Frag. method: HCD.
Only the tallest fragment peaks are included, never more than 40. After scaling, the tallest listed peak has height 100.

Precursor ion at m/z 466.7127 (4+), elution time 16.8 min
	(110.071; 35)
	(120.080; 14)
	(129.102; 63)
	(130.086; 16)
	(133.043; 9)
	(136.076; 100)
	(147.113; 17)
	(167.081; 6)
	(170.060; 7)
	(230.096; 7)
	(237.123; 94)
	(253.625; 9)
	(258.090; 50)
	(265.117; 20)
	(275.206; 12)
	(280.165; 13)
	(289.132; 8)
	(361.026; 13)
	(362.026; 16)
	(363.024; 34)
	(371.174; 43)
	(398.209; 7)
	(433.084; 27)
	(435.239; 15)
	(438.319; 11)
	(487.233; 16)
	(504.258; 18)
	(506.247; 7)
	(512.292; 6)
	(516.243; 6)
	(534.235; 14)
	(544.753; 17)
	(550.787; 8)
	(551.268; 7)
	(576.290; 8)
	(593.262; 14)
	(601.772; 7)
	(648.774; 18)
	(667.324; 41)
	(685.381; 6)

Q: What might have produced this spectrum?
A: {"PC[+57.0215]LYQNGGC[+57.0215]EHIC[+57.0215]KK": "confident"}

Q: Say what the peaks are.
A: 110.071: immonium H, 129.102: y1-H2O, 130.086: y1-NH3, 133.043: immonium C(cam), 136.076: immonium Y, 147.113: y1, 230.096: a2, 258.090: b2, 275.206: y2, 289.132: internal C[+57.0215]K, 371.174: b3, 435.239: y3, 516.243: y8^2, 534.235: b4, 544.753: y9^2, 593.262: y10-NH3^2, 601.772: y10^2, 685.381: y5

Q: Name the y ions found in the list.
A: y1, y2, y3, y5, y8, y9 and y10.

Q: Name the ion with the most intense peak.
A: Identity of m/z 136.076: immonium Y - the immonium ion of tyrosine.

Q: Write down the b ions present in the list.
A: b2, b3 and b4.

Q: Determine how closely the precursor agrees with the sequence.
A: The error is -0.5 ppm, given a calculated m/z of 466.7129.